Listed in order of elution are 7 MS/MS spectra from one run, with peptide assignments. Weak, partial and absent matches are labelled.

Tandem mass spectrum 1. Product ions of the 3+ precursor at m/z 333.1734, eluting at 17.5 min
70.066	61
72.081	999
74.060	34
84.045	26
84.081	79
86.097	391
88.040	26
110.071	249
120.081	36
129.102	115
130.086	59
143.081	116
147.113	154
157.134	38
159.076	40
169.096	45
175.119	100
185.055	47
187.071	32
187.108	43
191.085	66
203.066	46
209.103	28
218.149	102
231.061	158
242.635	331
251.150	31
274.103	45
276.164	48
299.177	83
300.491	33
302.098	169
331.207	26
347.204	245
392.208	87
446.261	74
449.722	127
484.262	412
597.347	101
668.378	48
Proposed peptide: VDDALHATR
Assignment confidence: near certain
Alternative assignments: none
Formula: C41H68N14O15 | Bond coverage: 8 of 8 | Precursor neutral mass: 996.498 Da
Annotated peaks: 72.08 is immonium V, 484.26 is y4, 86.10 is immonium L/I, 242.64 is y4^2, 110.07 is immonium H, 347.20 is y3, 302.10 is internal DDA, 231.06 is internal DD, 449.72 is y8^2, 597.35 is y5, 175.12 is y1, 392.21 is y7^2, 299.18 is y5^2, 276.16 is y2, 668.38 is y6, 203.07 is internal DD-CO, 187.11 is a2, 159.08 is internal DA-CO, 74.06 is immonium T, 187.07 is internal DA, 251.15 is internal LH, 209.10 is internal HA, 88.04 is immonium D

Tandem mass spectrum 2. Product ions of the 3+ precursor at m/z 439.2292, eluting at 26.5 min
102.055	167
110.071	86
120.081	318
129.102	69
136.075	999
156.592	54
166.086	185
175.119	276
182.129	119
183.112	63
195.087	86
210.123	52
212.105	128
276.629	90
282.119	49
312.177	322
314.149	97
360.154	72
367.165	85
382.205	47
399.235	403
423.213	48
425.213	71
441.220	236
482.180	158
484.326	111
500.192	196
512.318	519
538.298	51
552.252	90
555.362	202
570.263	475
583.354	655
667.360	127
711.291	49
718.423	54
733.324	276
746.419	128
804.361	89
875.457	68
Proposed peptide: RIELAYEEHR
Assignment confidence: near certain
Alternative assignments: none
Formula: C57H90N18O18 | Bond coverage: 7 of 9 | Precursor neutral mass: 1314.666 Da
Annotated peaks: 136.08 is immonium Y, 583.35 is b5, 512.32 is b4, 570.26 is y4, 399.24 is b3, 312.18 is y2, 175.12 is y1, 733.32 is y5, 441.22 is y3, 555.36 is a5, 102.06 is immonium E, 746.42 is b6, 212.11 is y3-H2O^2, 484.33 is a4, 552.25 is y4-H2O, 276.63 is y4-H2O^2, 804.36 is y6, 110.07 is immonium H, 367.17 is y5^2, 875.46 is b7, 156.59 is y2^2, 718.42 is a6, 423.21 is y3-H2O, 382.21 is b3-NH3

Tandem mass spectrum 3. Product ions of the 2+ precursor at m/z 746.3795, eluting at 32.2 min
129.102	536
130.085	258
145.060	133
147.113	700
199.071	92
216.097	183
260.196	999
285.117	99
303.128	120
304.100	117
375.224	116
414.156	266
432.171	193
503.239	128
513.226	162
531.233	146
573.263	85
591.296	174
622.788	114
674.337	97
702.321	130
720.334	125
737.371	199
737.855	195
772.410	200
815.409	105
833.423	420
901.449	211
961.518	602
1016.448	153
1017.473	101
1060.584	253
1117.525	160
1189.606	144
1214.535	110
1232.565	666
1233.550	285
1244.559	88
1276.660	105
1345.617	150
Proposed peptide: SGASEVKLETDDIK
Assignment confidence: near certain
Alternative assignments: none
Formula: C62H106N16O26 | Bond coverage: 11 of 13 | Precursor neutral mass: 1490.744 Da
Annotated peaks: 260.20 is y2, 147.11 is y1, 1232.57 is b12, 961.52 is y8, 129.10 is y1-H2O, 833.42 is y7, 414.16 is b5-H2O, 130.09 is y1-NH3, 1060.58 is y9, 901.45 is b9, 772.41 is b8, 737.37 is p-H2O^2, 737.86 is p-NH3^2, 432.17 is b5, 216.10 is b3, 591.30 is y5, 513.23 is b6-H2O, 1117.53 is b11, 531.23 is b6, 145.06 is b2, 702.32 is y6-H2O, 720.33 is y6, 303.13 is b4, 375.22 is y3, 1214.54 is b12-H2O, 815.41 is y7-H2O, 1276.66 is y11, 285.12 is b4-H2O

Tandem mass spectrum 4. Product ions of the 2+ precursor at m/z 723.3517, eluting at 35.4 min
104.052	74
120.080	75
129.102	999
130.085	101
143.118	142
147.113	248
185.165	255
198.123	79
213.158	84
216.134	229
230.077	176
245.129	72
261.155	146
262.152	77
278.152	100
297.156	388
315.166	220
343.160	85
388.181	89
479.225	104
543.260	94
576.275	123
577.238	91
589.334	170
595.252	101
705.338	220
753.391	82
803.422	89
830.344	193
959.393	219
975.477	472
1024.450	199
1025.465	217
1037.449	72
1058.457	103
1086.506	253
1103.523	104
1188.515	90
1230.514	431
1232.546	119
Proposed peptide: GDGIQGDDVTNNIK
Assignment confidence: very likely
Alternative assignments: none
Formula: C58H96N18O25 | Bond coverage: 6 of 13 | Source protein: DNA ligase (ligA, A0ABY0U9M1) | Precursor neutral mass: 1444.689 Da
Annotated peaks: 129.10 is y1-H2O, 975.48 is y9, 1086.51 is y10-NH3, 147.11 is y1, 315.17 is a4, 230.08 is b3, 589.33 is y5, 1103.52 is y10, 130.09 is y1-NH3, 543.26 is y10-H2O^2, 803.42 is y7, 343.16 is b4

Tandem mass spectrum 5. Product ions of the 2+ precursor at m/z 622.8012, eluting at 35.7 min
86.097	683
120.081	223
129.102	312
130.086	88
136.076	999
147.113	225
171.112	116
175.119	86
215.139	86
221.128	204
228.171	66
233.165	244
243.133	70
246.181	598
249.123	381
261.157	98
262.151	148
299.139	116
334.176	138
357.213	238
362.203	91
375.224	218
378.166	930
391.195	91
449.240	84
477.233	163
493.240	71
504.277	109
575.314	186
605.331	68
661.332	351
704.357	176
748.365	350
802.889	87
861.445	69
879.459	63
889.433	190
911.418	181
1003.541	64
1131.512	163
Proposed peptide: IGYYSPAMTNK
Assignment confidence: near certain
Alternative assignments: none
Formula: C56H85N13O17S | Bond coverage: 9 of 10 | Precursor neutral mass: 1243.588 Da
Annotated peaks: 136.08 is immonium Y, 86.10 is immonium L/I, 661.33 is y6, 748.37 is y7, 129.10 is y1-H2O, 147.11 is y1, 1131.51 is y10, 334.18 is b3, 171.11 is b2, 261.16 is y2, 362.20 is y3, 130.09 is y1-NH3, 493.24 is y4
Apparently also in the isolation window: KALGYATSSVGQEALESR [z=3] - 175.12 is y1, 262.15 is y2, 391.20 is y3, 504.28 is y4, 575.31 is y5, 704.36 is y6, 879.46 is b9, 889.43 is y8

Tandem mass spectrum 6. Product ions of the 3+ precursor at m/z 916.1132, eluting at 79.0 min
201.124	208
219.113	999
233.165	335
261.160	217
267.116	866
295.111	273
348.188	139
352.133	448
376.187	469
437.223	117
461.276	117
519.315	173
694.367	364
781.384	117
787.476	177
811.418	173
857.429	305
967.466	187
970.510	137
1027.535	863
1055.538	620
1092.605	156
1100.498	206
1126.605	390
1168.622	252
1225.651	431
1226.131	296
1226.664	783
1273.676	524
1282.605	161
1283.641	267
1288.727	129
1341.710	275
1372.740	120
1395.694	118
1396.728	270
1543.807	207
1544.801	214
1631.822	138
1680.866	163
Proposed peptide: YM[Oxidation]GLQDENVHFLDLPFYETGTIK
Assignment confidence: likely
Alternative assignments: YMGLQDENVH[Oxidation]FLDLPFYETGTIK [long shot]
The doubt is over which residue is modified.
Precursor neutral mass: 2745.318 Da
Annotated peaks for the leading candidate: 1055.54 is y9, 1396.73 is y12, 1283.64 is y11, 1168.62 is y10, 1544.80 is y13 13C, 201.12 is y4-NH3^2, 1543.81 is y13, 519.32 is y5, 811.42 is y7, 1680.87 is y14
Apparently also in the isolation window: TVSGDVFVGLYPFQFR [z=2] - 694.37 is y5, 857.43 is y6, 970.51 is y7, 1027.54 is y8, 1126.61 is y9, 1273.68 is y10, 1372.74 is y11, 1631.82 is y14

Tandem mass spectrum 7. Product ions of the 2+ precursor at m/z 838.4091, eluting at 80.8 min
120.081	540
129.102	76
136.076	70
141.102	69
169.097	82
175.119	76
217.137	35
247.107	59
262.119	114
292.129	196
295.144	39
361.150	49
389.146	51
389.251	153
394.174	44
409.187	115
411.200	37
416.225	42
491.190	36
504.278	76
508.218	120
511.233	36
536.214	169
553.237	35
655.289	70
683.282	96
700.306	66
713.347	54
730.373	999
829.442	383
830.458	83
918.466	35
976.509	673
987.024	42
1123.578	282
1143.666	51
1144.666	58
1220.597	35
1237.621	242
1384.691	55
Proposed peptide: SGFFNFFVPEDLTR
Assignment confidence: near certain
Alternative assignments: none
Formula: C80H110N18O22 | Bond coverage: 9 of 13 | Precursor neutral mass: 1674.804 Da
Annotated peaks: 730.37 is y6, 976.51 is y8, 120.08 is immonium F, 829.44 is y7, 1123.58 is y9, 1237.62 is y10, 292.13 is b3, 536.21 is b5-NH3, 389.25 is y3, 409.19 is internal FFN, 262.12 is internal FN, 683.28 is b6-NH3, 504.28 is y4, 175.12 is y1, 700.31 is b6, 1384.69 is y11, 713.35 is y6-NH3, 295.14 is internal FF, 553.24 is b5, 1220.60 is y10-NH3

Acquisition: Taxon: Maribacter sp. MAR_2009_72. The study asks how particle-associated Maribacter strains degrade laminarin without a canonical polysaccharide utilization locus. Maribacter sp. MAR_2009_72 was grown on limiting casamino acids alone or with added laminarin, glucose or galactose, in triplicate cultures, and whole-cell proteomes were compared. Recorded for this sample: strain: MAR_2009_72 (DSM 29384); material: cells; medium: HaHa_100V with 0.3 g/L casamino acids; treatment: galactose; dose: 2 g/L; time: harvest at OD600 0.25. Proteins were subjected to digestion with trypsin. Fragment spectra were generated by HCD and measured on Q Exactive HF.